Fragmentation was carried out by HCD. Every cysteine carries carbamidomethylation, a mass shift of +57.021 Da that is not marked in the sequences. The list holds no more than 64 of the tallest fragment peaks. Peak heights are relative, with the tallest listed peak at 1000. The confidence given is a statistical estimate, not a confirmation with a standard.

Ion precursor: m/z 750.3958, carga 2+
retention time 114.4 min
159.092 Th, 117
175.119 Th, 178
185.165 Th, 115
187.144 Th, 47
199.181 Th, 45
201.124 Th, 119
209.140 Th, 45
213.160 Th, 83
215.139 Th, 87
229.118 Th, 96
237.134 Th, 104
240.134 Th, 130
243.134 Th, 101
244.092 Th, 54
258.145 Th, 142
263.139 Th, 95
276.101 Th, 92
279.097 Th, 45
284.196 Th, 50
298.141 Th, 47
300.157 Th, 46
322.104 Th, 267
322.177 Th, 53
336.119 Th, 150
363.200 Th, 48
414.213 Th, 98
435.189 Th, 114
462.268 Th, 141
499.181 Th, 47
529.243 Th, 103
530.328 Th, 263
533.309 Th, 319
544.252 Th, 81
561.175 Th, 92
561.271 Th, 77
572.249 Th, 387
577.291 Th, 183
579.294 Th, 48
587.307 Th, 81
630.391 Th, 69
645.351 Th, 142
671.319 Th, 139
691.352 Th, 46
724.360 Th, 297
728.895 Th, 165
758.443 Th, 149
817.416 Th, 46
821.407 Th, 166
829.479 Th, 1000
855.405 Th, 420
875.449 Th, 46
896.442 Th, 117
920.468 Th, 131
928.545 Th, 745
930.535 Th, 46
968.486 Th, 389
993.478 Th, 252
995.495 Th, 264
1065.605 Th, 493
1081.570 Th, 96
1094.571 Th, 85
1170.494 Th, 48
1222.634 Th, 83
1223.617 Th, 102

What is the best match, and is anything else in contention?
(+43.01)-DYLHVALDLLER [confident]

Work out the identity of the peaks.
- y(1), 175.12
- y(4), 530.33
- y(5), 645.35
- y(6), 758.44
- y(7), 829.48
- y(8), 928.55
- y(9), 1065.61
- y(9)²⁺, 533.31
- b(2), 322.10
- b(3), 435.19
- b(4), 572.25
- b(5), 671.32
- a(4), 544.25
- LD-CO internal, 201.12
- HV-CO internal, 209.14
- LE-CO internal, 215.14
- LD internal, 229.12
- HV internal, 237.13
- LE internal, 243.13
- VAL internal, 284.20
- ALD internal, 300.16
- YLH internal, 414.21

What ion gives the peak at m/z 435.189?
What appears at m/z 435.189 is b(3), namely the first 3 residues (DYL), charge 1+.